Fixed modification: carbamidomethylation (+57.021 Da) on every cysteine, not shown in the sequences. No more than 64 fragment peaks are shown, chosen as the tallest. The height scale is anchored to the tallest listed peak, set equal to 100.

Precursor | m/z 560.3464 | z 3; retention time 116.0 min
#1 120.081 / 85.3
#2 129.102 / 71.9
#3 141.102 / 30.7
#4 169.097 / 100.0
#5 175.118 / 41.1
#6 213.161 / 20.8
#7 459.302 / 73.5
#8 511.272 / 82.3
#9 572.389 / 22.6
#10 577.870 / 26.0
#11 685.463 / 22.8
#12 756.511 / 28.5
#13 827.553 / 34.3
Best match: GSPAIVVDLAALLGVKR - strong
Mods: none
Calculated mass: 1678.0141 Da
Precursor mass error: +1.9 ppm
Share of listed intensity explained: 39%
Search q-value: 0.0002
Protein's organism: Myxococcus xanthus
Order not fixed by the main ion series: G1-V6, V7-L9, G14-K16
Peak assignments:
175.12	y1
459.30	y4
572.39	y5
685.46	y6
756.51	y7
827.55	y8
577.87	y11 2+

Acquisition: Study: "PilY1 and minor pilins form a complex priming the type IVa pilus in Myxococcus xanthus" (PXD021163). Organism: Myxococcus xanthus DK 1622. The sample: strain: DK1622 derivative. Digestion was done with trypsin. MS used: Q Exactive.